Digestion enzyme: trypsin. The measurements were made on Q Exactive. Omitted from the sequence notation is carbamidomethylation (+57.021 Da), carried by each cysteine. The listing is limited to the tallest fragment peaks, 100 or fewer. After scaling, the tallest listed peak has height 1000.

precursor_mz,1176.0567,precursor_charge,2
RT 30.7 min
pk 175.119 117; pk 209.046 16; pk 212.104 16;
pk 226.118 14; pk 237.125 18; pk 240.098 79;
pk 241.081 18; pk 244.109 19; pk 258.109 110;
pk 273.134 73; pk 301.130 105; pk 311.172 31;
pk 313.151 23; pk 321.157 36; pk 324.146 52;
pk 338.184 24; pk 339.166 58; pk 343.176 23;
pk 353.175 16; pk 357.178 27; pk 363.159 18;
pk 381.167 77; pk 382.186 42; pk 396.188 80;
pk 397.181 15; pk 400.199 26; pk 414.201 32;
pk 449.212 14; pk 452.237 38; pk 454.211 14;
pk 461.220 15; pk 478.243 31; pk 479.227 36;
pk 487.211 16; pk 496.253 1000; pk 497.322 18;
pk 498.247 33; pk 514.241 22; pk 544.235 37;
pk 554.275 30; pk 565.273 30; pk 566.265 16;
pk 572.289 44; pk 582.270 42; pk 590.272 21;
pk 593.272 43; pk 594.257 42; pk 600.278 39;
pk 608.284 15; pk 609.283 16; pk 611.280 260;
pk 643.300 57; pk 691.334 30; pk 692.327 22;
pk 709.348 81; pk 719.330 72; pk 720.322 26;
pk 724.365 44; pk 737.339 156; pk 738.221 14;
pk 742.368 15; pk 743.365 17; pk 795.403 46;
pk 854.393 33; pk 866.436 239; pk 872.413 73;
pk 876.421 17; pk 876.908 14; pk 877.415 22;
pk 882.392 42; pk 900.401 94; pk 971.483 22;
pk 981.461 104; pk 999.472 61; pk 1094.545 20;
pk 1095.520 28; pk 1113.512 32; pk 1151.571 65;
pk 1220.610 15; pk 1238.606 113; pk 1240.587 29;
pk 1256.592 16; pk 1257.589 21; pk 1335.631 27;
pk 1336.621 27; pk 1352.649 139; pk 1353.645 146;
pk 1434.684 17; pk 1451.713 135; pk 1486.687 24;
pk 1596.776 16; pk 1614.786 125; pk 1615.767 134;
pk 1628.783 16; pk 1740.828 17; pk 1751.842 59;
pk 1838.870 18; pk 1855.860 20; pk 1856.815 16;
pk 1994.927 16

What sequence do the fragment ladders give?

Precursor m/z 1176.0567, charge 2+, neutral mass 2350.099 Da.

For the y series, read from the C-terminus and start from water plus a proton (19.018):
y1 175.119: +156.101 = R
y2 338.184: +163.065 = Y
y4 496.253: +158.069 = possibly A + S, or G + T (order not shown)
y5 611.280: +115.027 = a gap consistent with D
y6 724.365: +113.085 = L/I
y7 795.403: +71.038 = A
y8 866.436: +71.033 = A
y9 981.461: +115.025 = D
y10 1094.545: +113.084 = L/I
y11 1151.571: +57.026 = G
y12 1238.606: +87.035 = S
y13 1352.649: +114.043 = N
y14 1451.713: +99.064 = V
y15 1614.786: +163.073 = Y
y16 1751.842: +137.056 = H
y18 1994.927: +243.085 = possibly D + Q, or E + N, or G + W (order not shown)
What is left from the last y ion to MH+: 356.18 = an open gap

Beginning at a proton (1.007), read the b ions from the N-terminus:
b2 258.109: +257.102 = possibly A + W, or C(+57.02) + P, or E + Q (order not shown)
b3 357.178: +99.069 = V
b4 414.201: +57.023 = G
b5 600.278: +186.077 = W
b6 737.339: +137.061 = H
b7 900.401: +163.062 = Y
b8 999.472: +99.071 = V
b9 1113.512: +114.040 = N
b? 1740.828: +627.316 = an open gap
b? 1855.860: +115.032 = a gap consistent with D

What the steps support is [257.102 Da]VGWHYVNSGLDAAL[115.032 Da][158.069 Da]YR; they leave the rest open. Each L may be isoleucine.

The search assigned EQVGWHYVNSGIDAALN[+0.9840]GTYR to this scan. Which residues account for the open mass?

257.102 = EQ (calculated 257.101)
115.032 = N[+0.9840] (calculated 115.027)
158.069 = GT (calculated 158.069)
Total: 2350.098 Da calculated, 2350.099 Da from the precursor.

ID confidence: 99%
Fragment annotation: 175.119 is y1 | 240.098 is b2-H2O | 241.081 is b2-NH3 | 244.109 is internal-GW | 258.109 is b2 | 273.134 is internal-HY-CO | 301.130 is internal-HY | 321.157 is y2-NH3 | 324.146 is internal-WH | 338.184 is y2 | 339.166 is b3-H2O | 343.176 is internal-VGW | 357.178 is b3 | 381.167 is internal-GWH | 396.188 is b4-H2O | 400.199 is internal-HYV | 414.201 is b4 | 478.243 is y4-H2O | 479.227 is y4-NH3 | 487.211 is internal-WHY | 496.253 is y4 | 514.241 is internal-HYVN | 544.235 is internal-GWHY | 572.289 is a5 | 582.270 is b5-H2O | 593.272 is y5-H2O | 594.257 is y5-NH3 | 600.278 is b5 | 611.280 is y5 | 709.348 is a6 | 719.330 is b6-H2O | 724.365 is y6 | 737.339 is b6 | 795.403 is y7 | 866.436 is y8 | 872.413 is a7 | 876.421 is y16++ | 882.392 is b7-H2O | 900.401 is b7 | 981.461 is y9 | 999.472 is b8 | 1094.545 is y10 | 1113.512 is b9 | 1151.571 is y11 | 1238.606 is y12 | 1335.631 is y13-NH3 | 1352.649 is y13 | 1353.645 is y13 isotope | 1434.684 is y14-NH3 | 1451.713 is y14 | 1596.776 is y15-H2O | 1614.786 is y15 | 1740.828 is b16 | 1751.842 is y16 | 1855.860 is b17 | 1994.927 is y18